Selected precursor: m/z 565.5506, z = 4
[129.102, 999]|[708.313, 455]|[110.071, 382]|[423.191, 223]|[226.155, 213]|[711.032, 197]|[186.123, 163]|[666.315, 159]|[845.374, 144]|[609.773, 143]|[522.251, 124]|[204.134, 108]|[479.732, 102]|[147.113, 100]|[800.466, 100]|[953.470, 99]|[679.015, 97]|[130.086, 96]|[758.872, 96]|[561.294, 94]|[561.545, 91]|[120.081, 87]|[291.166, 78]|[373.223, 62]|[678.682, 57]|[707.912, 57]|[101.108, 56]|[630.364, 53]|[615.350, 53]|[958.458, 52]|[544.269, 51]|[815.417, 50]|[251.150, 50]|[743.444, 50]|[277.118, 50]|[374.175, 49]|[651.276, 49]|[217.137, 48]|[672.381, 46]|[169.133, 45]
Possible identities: {"KPKFELGKLMELHGEGSSSGK": "99%"}
Formula: C99H163N27O31S | From protein: Small ribosomal subunit protein eS1 (RPS3A, P61247) | Residues: 220-240 | Organism: Homo sapiens | Observed mass: 2258.173 Da | Order not shown by the fragments: F4-E5, M10-E11, G14-E15, G16-S18
Ions assigned:
147.113	y1
204.134	y2
291.166	y3
522.251	y6
708.313	y8
845.374	y9
423.191	y9^2
958.458	y10
479.732	y10^2
609.773	y12^2
666.315	y13^2
758.872	y15^2
815.417	y16^2
953.470	y18^2
678.682	y19^3
711.032	y20^3
226.155	b2
630.364	b5
743.444	b6
800.466	b7
707.912	b12^2
129.102	y1-18
130.086	y1-17
186.123	y2-18
101.108	a1
561.294	parent-17^4
251.150	int. LH
277.118	int. FE
373.223	int. PKF
374.175	int. LME
615.350	int. PKFEL
110.071	H immonium
120.081	F immonium
561.545	parent-17^4 iso1
679.015	y19^3 iso1

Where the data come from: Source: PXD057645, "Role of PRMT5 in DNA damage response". Sample source (organism): Homo sapiens. The enzyme used for digestion was trypsin. Note that the data were acquired on Orbitrap Exploris 240 with HCD fragmentation.